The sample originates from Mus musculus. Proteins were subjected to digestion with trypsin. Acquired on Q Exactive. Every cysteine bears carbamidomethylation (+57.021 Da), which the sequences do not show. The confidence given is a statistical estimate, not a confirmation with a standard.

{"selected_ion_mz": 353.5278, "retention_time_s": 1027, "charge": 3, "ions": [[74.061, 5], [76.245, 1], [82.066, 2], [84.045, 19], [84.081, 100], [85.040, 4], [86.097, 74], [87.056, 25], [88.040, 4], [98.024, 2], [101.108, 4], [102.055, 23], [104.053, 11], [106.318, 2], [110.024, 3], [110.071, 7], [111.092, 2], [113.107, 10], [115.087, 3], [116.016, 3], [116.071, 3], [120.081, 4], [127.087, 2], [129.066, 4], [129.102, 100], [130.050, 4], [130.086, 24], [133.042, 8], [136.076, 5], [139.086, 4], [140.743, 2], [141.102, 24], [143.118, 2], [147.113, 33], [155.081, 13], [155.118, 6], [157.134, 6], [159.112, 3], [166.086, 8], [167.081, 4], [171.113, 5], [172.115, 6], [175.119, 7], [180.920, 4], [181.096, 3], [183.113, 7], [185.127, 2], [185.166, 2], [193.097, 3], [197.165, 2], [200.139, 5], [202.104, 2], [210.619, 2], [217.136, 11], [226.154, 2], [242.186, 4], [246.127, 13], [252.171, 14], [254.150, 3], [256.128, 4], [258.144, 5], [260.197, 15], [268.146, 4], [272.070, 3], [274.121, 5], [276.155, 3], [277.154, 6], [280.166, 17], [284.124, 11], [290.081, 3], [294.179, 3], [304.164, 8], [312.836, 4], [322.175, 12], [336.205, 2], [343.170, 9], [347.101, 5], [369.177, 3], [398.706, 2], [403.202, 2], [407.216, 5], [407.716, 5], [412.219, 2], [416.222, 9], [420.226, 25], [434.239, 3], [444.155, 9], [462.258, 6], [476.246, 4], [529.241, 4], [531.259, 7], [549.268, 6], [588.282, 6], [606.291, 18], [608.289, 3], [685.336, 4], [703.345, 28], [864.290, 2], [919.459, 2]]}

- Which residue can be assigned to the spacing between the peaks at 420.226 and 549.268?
  The observed gap, 129.042, agrees with the residue mass of glutamate (E), 129.043.

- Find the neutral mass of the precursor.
  1057.562 Da, where the mass equals 3 times (m/z − 1.00728).

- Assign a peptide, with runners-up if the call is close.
  NLKPGECLK
Conf.: secure

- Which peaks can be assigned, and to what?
  84.081 = imm K-NH3 | 129.102 = y1-H2O | 86.097 = imm L/I | 147.113 = y1 | 703.345 = y6 | 87.056 = a1 | 420.226 = y3 | 130.086 = y1-NH3 | 102.055 = imm E | 84.045 = imm E-H2O | 606.291 = y5 | 260.197 = y2 | 284.124 = internal PGE | 343.170 = y6-H2O^2 | 444.155 = internal PGEC | 416.222 = y7^2 | 133.042 = imm C(cam) | 531.259 = y4-H2O | 588.282 = y5-H2O | 549.268 = y4 | 200.139 = a2 | 347.101 = internal GEC | 407.716 = y7-NH3^2 | 74.061 = y1^2 | 407.216 = y7-H2O^2 | 242.186 = y2-H2O | 685.336 = y6-H2O | 101.108 = imm K | 210.619 = y3^2 | 403.202 = y3-NH3 | 202.104 = y3-NH3^2 | 412.219 = internal KPGE

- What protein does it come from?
  Galectin-1 (Lgals1, P16045), residues 11 to 19.